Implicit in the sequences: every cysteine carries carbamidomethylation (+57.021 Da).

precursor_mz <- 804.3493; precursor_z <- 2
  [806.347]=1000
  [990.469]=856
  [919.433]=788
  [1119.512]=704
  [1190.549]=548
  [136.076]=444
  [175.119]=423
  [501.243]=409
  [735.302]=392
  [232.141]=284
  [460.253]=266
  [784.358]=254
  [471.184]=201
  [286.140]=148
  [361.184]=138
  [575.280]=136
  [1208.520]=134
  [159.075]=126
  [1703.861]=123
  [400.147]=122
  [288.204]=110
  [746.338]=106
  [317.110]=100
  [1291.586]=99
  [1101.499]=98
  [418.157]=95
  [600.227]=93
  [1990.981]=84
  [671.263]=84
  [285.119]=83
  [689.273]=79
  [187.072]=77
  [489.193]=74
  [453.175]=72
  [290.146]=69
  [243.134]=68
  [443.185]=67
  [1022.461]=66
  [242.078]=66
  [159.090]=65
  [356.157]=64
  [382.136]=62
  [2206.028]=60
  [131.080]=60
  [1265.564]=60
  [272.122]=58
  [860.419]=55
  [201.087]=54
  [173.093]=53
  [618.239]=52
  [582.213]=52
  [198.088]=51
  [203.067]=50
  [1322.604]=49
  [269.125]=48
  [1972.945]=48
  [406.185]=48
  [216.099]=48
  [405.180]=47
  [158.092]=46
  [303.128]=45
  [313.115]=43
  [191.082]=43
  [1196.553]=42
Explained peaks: 131.080 (GT-CO internal) | 158.092 (y1-NH3) | 159.075 (GT internal) | 173.093 (TA internal) | 175.119 (y1) | 187.072 (AD internal) | 198.088 (GGT-H2O internal) | 201.087 (AE internal) | 203.067 (b2) | 216.099 (GGT internal) | 242.078 (b3-H2O) | 272.122 (AEA internal) | 286.140 (DVA internal) | 290.146 (y2) | 303.128 (SGGT internal) | 317.110 (b4) | 361.184 (y3) | 400.147 (b5-H2O) | 418.157 (b5) | 460.253 (y4) | 471.184 (b6-H2O) | 489.193 (b6) | 575.280 (y5) | 600.227 (b7-H2O) | 618.239 (b7) | 671.263 (b8-H2O) | 689.273 (b8) | 806.347 (y7) | 919.433 (y8) | 990.469 (y9) | 1101.499 (y10-H2O) | 1119.512 (y10) | 1190.549 (y11) | 1291.586 (y12)
Candidates:
#1 DSGGTAEALACDVADR (prob. 99%)
Modified residues: only the fixed ones
Chemical formula: C62H102N20O28S
Cleavages seen: 12 of 15
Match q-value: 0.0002
Protein match: Glucose 1-dehydrogenase 1 (gdhI2, A0ABY3Z4N5)
Location: 58-73
Species: Streptomyces rimosus

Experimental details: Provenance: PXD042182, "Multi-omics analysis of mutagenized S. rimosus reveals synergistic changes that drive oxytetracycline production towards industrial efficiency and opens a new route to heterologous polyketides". Taxon: Streptomyces rimosus subsp. rimosus. Recorded for this sample: material: cells. Digestion was done with trypsin. MS used: Q Exactive HF. Note that fragments of known charge are reported as if singly charged.